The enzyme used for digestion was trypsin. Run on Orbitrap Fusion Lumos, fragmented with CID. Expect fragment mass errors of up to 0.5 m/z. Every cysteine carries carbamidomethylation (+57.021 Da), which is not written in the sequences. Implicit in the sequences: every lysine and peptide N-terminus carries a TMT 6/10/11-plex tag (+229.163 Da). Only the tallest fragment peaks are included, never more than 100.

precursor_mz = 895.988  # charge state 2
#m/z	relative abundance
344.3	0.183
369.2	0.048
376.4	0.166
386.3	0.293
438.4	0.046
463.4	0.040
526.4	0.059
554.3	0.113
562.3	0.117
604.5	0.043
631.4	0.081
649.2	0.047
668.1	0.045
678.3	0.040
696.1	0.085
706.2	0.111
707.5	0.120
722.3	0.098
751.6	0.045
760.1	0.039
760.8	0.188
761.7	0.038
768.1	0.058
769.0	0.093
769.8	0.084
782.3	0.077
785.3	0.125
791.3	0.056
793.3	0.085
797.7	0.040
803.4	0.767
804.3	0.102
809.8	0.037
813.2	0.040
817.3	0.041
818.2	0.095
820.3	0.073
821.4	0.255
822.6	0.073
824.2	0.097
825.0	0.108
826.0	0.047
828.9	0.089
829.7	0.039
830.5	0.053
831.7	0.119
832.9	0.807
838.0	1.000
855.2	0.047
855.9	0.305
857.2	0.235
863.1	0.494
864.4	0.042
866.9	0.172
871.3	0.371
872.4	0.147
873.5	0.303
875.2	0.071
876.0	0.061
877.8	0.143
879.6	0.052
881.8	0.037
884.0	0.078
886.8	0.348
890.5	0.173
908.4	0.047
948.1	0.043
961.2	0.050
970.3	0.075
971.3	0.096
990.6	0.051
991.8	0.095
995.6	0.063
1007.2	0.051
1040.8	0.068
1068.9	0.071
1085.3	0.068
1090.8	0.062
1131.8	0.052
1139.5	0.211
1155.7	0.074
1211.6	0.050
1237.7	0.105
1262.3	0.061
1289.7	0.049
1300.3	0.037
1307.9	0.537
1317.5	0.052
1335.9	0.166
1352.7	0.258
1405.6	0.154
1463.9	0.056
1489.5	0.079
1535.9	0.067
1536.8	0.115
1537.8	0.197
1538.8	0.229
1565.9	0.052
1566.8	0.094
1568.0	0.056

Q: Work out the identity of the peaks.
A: y2 +WK (562.3) | y3 +S (649.2) | y4 +G (706.2) | y5 +P (803.4) | y11 (1405.6) | b3 +RPA (554.3) | b5 +PA (722.3) | b6 +V (821.4) | y5-H2O (785.3) | y9-H3PO4 (1139.5) | b7-H3PO4 (890.5) | b10-H2O (1211.6) | b11-H3PO4 (1317.5) | parent-H2O^2 (886.8) | y5 isotope (804.3) | b6 isotope (822.6)

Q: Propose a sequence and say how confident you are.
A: RPAPAVS[+79.9663]PGSWK (confidence 95%)

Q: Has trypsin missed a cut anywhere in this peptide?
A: Count: 0.